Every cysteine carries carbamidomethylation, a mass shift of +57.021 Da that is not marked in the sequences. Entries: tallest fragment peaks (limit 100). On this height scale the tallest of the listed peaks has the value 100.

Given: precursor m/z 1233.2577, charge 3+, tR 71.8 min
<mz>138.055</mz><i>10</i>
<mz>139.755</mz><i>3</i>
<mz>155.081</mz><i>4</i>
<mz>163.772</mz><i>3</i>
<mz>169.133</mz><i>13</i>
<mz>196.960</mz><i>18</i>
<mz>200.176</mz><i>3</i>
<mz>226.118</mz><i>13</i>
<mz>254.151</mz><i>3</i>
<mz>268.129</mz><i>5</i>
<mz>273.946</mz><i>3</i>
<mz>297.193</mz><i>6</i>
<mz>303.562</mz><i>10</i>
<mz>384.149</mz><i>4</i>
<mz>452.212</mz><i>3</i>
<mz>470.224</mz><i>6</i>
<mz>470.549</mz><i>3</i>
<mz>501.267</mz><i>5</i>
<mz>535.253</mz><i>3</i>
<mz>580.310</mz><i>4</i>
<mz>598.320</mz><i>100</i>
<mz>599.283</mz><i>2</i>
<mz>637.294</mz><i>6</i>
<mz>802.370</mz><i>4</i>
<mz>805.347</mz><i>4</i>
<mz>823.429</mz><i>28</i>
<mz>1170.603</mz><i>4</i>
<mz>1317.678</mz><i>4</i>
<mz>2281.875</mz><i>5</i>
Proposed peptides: {"TGDAGPVGP[Oxidation]P[Oxidation]GP[Oxidation]P[Oxidation]GPPGPPGPPSGGFDFSFLPQPPQEK": 0.10, "TGDAGPVGP[Oxidation]P[Oxidation]GP[Oxidation]PGPP[Oxidation]GPPGPPSGGFDFSFLPQPPQEK": 0.10, "TGDAGPVGP[Oxidation]P[Oxidation]GP[Oxidation]PGPPGPP[Oxidation]GPPSGGFDFSFLPQPPQEK": 0.10, "something else": 0.70}
Observed mass: 3696.751 Da
Interpreted peaks (first sequence): 598.320 = y5; 823.429 = y7; 226.118 = internal-PQ; 637.294 = b8-H2O; 501.267 = y4; 268.129 = internal-P[Oxidation]GP; 384.149 = b5-H2O; 155.081 = internal-GP; 1317.678 = y11; 1170.603 = y10; 580.310 = y5-H2O; 452.212 = internal-PPQE; 535.253 = internal-P[Oxidation]P[Oxidation]GPPG; 254.151 = internal-GPV

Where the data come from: Derived from Equus caballus. Conditions of this sample: material: dentin. Enzyme used for proteolysis: trypsin. MS used: Q Exactive HF.